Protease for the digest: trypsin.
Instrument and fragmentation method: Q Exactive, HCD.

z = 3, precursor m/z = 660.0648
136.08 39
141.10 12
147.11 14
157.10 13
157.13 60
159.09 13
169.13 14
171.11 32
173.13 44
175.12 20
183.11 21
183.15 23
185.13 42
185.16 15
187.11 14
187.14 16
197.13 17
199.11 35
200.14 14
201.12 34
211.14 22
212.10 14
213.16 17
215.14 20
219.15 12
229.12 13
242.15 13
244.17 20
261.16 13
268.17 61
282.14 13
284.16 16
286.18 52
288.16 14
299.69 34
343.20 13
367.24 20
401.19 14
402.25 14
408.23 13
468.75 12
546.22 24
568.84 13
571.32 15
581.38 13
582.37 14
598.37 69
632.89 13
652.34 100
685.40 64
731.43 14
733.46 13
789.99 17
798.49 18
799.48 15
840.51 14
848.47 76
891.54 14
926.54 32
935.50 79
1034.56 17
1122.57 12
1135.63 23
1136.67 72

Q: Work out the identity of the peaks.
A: 171.11: a2, 175.12: y1, 199.11: b2, 242.15: internal LGA, 268.17: internal PLG, 282.14: b3-18, 284.16: internal SPV, 299.69: y5^2+, 343.20: y6^2+, 402.25: y3, 568.84: y11^2+, 598.37: y5, 632.89: y12^2+, 685.40: y6, 798.49: y7, 926.54: y9, 1136.67: y11

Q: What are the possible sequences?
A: TPTTLSIKPLGAISPVLNR
Posterior probability: 0.99

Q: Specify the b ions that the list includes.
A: b2.

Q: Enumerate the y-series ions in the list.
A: y1, y3, y5, y6, y7, y9, y11 and y12.

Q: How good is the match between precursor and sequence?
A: Theory gives m/z 660.0614; the error is then +5.2 ppm.

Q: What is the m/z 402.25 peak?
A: m/z 402.25 represents y3, namely the last 3 residues (LNR), charge 1+.